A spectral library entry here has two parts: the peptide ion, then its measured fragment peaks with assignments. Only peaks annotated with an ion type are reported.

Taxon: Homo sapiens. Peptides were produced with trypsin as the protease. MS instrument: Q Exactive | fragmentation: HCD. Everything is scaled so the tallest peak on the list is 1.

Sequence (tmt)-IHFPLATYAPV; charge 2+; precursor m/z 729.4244
(627.384 1.00) = b3
(215.140 0.95) = y2
(480.314 0.82) = b2
(496.301 0.60) = b7-H2O(2+)
(419.264 0.47) = b5(2+)
(230.171 0.41) = whole tag
(343.255 0.34) = b1
(136.076 0.26) = imm(Y)
(120.081 0.24) = imm(F)
(599.388 0.21) = a3
(454.783 0.17) = b6(2+)
(991.596 0.14) = b7-H2O
(908.561 0.13) = b6
(315.260 0.13) = a1
(183.150 0.12) = internal PL-CO
(837.523 0.12) = b5
(211.145 0.09) = internal PL
(452.320 0.09) = a2
(282.182 0.06) = internal PLA
(169.098 0.06) = internal AP
(286.177 0.06) = y3
(285.135 0.06) = internal HF
(237.124 0.06) = internal TY-CO
(1009.605 0.05) = b7
(1144.682 0.05) = a8
(1172.674 0.04) = b8
(809.529 0.04) = a5
(141.103 0.04) = internal AP-CO
(155.082 0.04) = internal AT-H2O
(1154.653 0.04) = b8-H2O
(257.140 0.04) = internal HF-CO
(265.119 0.03) = internal TY
(724.436 0.03) = b4
(505.306 0.03) = b7(2+)
(880.566 0.03) = a6
(1243.706 0.02) = b9
(383.229 0.02) = internal PLAT
(336.156 0.01) = internal ATY
(173.093 0.01) = internal AT
(617.331 0.01) = internal PLATYA
(268.166 0.01) = y3-H2O
(197.129 0.01) = y2-H2O
(247.108 0.01) = internal TY-H2O
Est. probability: 99%

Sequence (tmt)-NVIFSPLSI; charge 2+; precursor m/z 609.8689
(443.282 1.00) = b2
(556.366 0.91) = b3
(790.466 0.57) = b5
(703.434 0.55) = b4
(772.456 0.54) = b5-H2O
(344.213 0.34) = b1
(219.134 0.24) = y2
(183.149 0.24) = internal PL-CO
(415.287 0.24) = a2
(211.144 0.14) = internal PL
(132.102 0.13) = y1
(298.176 0.13) = internal SPL
(120.081 0.12) = imm(F)
(201.124 0.12) = y2-H2O
(762.472 0.10) = a5
(217.097 0.10) = internal FS-H2O
(675.439 0.09) = a4
(230.170 0.09) = whole tag
(280.166 0.09) = internal SPL-H2O
(528.371 0.08) = a3
(316.218 0.04) = a1
(429.271 0.04) = y4
(185.092 0.03) = internal SP
(1000.604 0.03) = b7
(157.097 0.03) = internal SP-CO
(411.260 0.03) = y4-H2O
(972.611 0.02) = a7
(314.208 0.02) = y3-H2O
(235.108 0.02) = internal FS
(887.522 0.02) = b6
(869.508 0.01) = b6-H2O
(1069.623 0.01) = b8-H2O
(385.208 0.01) = internal SPLS
Est. probability: 99%

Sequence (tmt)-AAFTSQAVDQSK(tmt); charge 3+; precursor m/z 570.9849
(230.170 1.00) = whole tag
(376.275 0.93) = y1
(519.313 0.87) = b3
(706.393 0.85) = y4
(463.308 0.84) = y2
(620.360 0.71) = b4
(372.244 0.54) = b2
(591.366 0.49) = y3
(835.451 0.47) = b6
(689.382 0.43) = b5-H2O
(574.339 0.31) = y3-NH3
(906.488 0.31) = b7
(602.352 0.27) = b4-H2O
(120.081 0.23) = imm(F)
(301.207 0.22) = b1
(805.461 0.19) = y5
(216.098 0.18) = internal SQ
(817.439 0.13) = b6-H2O
(287.181 0.12) = y3-H2O(2+)
(807.453 0.12) = a6
(198.087 0.11) = internal SQ-H2O
(688.379 0.09) = y4-H2O
(244.092 0.09) = internal DQ
(273.212 0.08) = a1
(445.298 0.05) = y2-H2O
(143.118 0.05) = internal AV-CO
(491.318 0.05) = a3
(171.113 0.05) = internal AV
(876.501 0.04) = y6
(878.498 0.04) = a7
(573.355 0.04) = y3-H2O
(215.103 0.03) = internal VD
(359.248 0.03) = y1-NH3
(287.136 0.03) = internal SQA
(232.157 0.03) = y2(2+)
Est. probability: 99%

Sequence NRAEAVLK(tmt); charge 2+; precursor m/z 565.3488
(230.170 1.00) = whole tag
(376.276 0.87) = y1
(254.124 0.81) = b2-NH3
(489.360 0.62) = y2
(556.835 0.62) = precursor-NH3(2+)
(859.548 0.51) = y6
(659.463 0.50) = y4
(271.152 0.44) = b2
(788.509 0.32) = y5
(471.230 0.31) = b4
(588.430 0.28) = y3
(454.204 0.15) = b4-NH3
(325.163 0.13) = b3-NH3
(542.270 0.11) = b5
(525.243 0.09) = b5-NH3
(754.416 0.09) = b7
(272.125 0.08) = internal AEA
Est. probability: 99%

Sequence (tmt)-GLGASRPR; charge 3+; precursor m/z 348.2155
(457.297 1.00) = b3
(272.171 0.62) = y2
(287.191 0.58) = b1
(498.278 0.56) = y4-NH3
(626.337 0.51) = y6-NH3
(175.119 0.47) = y1
(400.276 0.42) = b2
(255.145 0.33) = y2-NH3
(230.170 0.25) = whole tag
(528.335 0.25) = b4
(372.281 0.21) = a2
(569.315 0.18) = y5-NH3
(143.118 0.15) = internal LG-CO
(322.186 0.14) = y6(2+)
(500.340 0.12) = a4
(643.365 0.12) = y6
(342.213 0.11) = precursor-H2O(3+)
(411.246 0.09) = y3-NH3
(171.113 0.08) = internal LG
(158.092 0.08) = y1-NH3
(293.674 0.07) = y5(2+)
(378.726 0.07) = y7(2+)
(259.197 0.07) = a1
(429.302 0.07) = a3
(615.362 0.05) = b5
(244.140 0.04) = internal SR
(254.161 0.04) = y2-H2O
(386.236 0.03) = b6(2+)
(515.306 0.03) = y4
(258.156 0.03) = y4(2+)
(372.199 0.03) = internal GASR
(739.422 0.02) = y7-NH3
(159.076 0.02) = internal AS
(157.108 0.02) = y1-H2O
(297.166 0.02) = internal ASR-H2O
(315.178 0.02) = internal ASR
Est. probability: 99%

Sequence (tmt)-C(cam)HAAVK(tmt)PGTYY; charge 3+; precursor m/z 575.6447
(230.170 1.00) = whole tag
(136.076 0.39) = imm(Y)
(264.133 0.31) = b2(2+)
(563.333 0.29) = b6(2+)
(527.260 0.25) = b2
(390.201 0.25) = b1
(299.652 0.23) = b3(2+)
(598.297 0.15) = b3
(335.171 0.13) = b4(2+)
(256.129 0.12) = internal PGT
(669.333 0.12) = b4
(362.206 0.09) = a1
(238.118 0.08) = internal PGT-H2O
(528.372 0.04) = internal AVK(tmt)
(499.262 0.03) = a2
(640.372 0.03) = b8(2+)
(570.296 0.03) = a3
(768.402 0.02) = b5
(182.081 0.02) = y1
(345.145 0.02) = y2
Est. probability: 99%